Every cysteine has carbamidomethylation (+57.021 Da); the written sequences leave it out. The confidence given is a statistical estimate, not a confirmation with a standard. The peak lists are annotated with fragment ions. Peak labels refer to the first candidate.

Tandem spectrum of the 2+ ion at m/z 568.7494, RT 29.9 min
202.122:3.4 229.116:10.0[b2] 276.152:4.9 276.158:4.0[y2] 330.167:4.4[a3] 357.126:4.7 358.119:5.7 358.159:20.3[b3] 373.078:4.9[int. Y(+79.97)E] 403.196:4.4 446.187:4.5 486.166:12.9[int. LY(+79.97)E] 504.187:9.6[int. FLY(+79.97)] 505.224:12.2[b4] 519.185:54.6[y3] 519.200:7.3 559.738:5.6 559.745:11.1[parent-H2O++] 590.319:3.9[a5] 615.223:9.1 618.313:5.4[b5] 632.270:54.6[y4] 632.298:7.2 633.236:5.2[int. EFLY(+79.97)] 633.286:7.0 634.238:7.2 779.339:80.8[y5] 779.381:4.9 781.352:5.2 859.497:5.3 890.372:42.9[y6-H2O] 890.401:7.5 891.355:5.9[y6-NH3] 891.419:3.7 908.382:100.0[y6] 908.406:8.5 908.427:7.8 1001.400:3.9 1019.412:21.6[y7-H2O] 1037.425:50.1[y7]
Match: VEEFLY(+79.97)EK
Confidence: high
Competing matches: none close
Modifications: phosphorylation on Y6
Error: +0.3 ppm
Matched intensity: 81%
Bonds covered: 6 of 7
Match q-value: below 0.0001
Species: Homo sapiens
Neutral mass: 1135.484 Da

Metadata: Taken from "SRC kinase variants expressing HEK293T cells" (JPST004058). The sample was obtained from Homo sapiens. Sample details: strain: HEK293T; material: cell lysate; extract: TiO2 phosphopeptide enrichment. Cleaved with trypsin.